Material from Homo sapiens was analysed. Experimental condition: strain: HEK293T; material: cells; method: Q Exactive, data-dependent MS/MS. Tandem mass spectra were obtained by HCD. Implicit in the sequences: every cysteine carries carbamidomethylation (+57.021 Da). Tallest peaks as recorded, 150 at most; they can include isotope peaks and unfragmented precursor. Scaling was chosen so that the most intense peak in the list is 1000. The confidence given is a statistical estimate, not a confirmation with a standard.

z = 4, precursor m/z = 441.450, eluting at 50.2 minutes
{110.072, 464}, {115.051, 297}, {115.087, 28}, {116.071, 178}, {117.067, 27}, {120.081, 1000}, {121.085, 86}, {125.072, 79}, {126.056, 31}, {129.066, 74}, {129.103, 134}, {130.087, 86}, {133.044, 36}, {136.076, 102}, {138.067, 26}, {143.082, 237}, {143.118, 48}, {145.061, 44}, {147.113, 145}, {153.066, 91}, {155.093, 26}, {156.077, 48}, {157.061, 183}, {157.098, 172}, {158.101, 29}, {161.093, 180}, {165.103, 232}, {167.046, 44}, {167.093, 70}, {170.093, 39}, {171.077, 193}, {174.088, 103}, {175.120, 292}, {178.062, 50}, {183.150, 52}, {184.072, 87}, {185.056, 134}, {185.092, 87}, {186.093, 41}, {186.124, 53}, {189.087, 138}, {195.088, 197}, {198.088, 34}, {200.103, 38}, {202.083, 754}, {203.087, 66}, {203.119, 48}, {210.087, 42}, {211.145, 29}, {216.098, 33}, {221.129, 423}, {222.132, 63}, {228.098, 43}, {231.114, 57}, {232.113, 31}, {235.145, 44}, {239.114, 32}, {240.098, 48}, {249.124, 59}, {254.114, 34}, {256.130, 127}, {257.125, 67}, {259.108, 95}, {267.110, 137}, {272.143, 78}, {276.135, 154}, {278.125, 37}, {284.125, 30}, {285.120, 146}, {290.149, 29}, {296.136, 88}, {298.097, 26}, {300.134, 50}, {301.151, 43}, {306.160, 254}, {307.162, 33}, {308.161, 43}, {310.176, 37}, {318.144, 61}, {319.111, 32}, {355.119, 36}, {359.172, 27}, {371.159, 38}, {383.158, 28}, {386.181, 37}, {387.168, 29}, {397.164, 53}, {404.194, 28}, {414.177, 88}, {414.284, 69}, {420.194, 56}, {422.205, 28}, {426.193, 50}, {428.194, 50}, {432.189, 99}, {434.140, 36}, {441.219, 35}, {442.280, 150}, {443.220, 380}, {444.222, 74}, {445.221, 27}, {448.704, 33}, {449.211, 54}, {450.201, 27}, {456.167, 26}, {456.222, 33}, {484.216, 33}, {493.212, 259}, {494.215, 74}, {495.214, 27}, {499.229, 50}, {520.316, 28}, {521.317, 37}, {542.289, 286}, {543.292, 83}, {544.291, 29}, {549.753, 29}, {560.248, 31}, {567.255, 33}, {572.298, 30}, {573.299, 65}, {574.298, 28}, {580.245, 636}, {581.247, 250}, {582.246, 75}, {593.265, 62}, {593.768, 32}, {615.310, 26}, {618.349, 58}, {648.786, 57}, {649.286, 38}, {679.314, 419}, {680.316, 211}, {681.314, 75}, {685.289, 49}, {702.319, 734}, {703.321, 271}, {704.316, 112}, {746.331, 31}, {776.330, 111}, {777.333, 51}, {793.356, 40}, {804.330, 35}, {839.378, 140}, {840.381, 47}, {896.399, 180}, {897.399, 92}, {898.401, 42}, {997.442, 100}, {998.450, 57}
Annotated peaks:
- 175.120: y1 +R
- 306.160: y2 +M
- 443.220: y3 +H
- 542.289: y4 +V
- 702.319: y5 +C
- 839.378: y6 +H
- 420.194: y6++
- 896.399: y7 +G
- 448.704: y7++
- 997.442: y8 +T
- 499.229: y8++
- 549.753: y9++ +T
- 593.265: y10++ +S
- 115.051: b2 +GG
- 202.083: b3 +S
- 450.201: b5 +TF
- 426.193: y3-NH3
- 685.289: y5-NH3
- 648.786: y11-NH3++
- 184.072: b3-H2O
- 285.120: b4-H2O
- 432.189: b5-H2O
- 560.248: b6-H2O
- 174.088: a3
- 422.205: a5
- 117.067: int. GS-CO
- 145.061: int. GS
- 161.093: int. ST-CO
- 167.093: int. GH-CO
- 171.077: int. ST-H2O
- 189.087: int. ST
- 195.088: int. GH
- 198.088: int. QS-H2O
- 216.098: int. QS
- 221.129: int. TF-CO
- 231.114: int. TF-H2O
- 249.124: int. TF
- 276.135: int. FQ
- 278.125: int. TGH-H2O
- 296.136: int. TGH
- 298.097: int. HC
- 355.119: int. GHC
- 397.164: int. HCV
- 456.167: int. TGHC
- 110.072: immonium H
- 120.081: immonium F
- 133.044: immonium C(cam)
- 121.085: immonium F M+1
- 203.087: b3 M+1
- 222.132: int. TF-CO M+1
- 307.162: y2 M+1
- 444.222: y3 M+1
- 543.292: y4 M+1
- 544.291: y4 M+2
- 593.768: y10++ M+1
- 649.286: y11-NH3++ M+1
- 703.321: y5 M+1
- 840.381: y6 M+1
- 897.399: y7 M+1
- 898.401: y7 M+2
- 998.450: y8 M+1
Match: GGSTFQSTTGHCVHMR
Match confidence: high
PTMs: only the fixed ones
Molecular formula: C71H111N25O24S2
Calculated monoisotopic mass: 1761.7675 Da
Share of listed intensity explained: 55%
Source protein: Heterogeneous nuclear ribonucleoprotein H (HNRNPH1, P31943)
Protein positions: 279-294
Observed mass: 1761.771 Da